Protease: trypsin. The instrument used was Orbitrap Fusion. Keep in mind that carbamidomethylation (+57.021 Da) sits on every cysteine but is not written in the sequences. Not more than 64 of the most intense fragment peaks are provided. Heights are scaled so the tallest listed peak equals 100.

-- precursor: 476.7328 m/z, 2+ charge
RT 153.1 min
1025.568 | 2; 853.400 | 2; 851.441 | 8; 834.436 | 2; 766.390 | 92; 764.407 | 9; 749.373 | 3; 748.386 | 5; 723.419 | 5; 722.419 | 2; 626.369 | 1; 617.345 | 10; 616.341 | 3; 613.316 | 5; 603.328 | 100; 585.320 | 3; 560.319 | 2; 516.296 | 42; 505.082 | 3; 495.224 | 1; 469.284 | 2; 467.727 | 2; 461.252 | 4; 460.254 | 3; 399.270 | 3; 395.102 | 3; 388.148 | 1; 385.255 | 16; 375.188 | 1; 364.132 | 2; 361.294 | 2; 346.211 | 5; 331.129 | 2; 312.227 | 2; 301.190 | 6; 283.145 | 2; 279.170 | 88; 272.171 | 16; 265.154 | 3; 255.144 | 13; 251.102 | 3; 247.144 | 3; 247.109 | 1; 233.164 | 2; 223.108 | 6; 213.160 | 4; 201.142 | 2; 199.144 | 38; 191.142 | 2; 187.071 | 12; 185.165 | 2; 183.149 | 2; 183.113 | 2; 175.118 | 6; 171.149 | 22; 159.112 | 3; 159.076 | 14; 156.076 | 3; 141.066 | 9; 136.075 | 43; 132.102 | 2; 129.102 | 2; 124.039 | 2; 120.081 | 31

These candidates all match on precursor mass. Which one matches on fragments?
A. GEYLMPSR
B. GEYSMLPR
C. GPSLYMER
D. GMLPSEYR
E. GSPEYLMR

GEYSMLPR, choice B.

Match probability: 0.99
Ion assignments:
| m/z | ion |
|---|---|
| 175.12 | y1 |
| 272.17 | y2 |
| 385.26 | y3 |
| 516.30 | y4 |
| 603.33 | y5 |
| 766.39 | y6 |
| 187.07 | b2 |
| 255.14 | y2-NH3 |
| 585.32 | y5-H2O |
| 748.39 | y6-H2O |
| 375.19 | y6-NH3++ |
| 159.08 | a2 |
| 467.73 | precursor-H2O++ |
| 223.11 | internal YS-CO |
| 251.10 | internal YS |
| 495.22 | internal YSML |
| 136.08 | imm(Y) |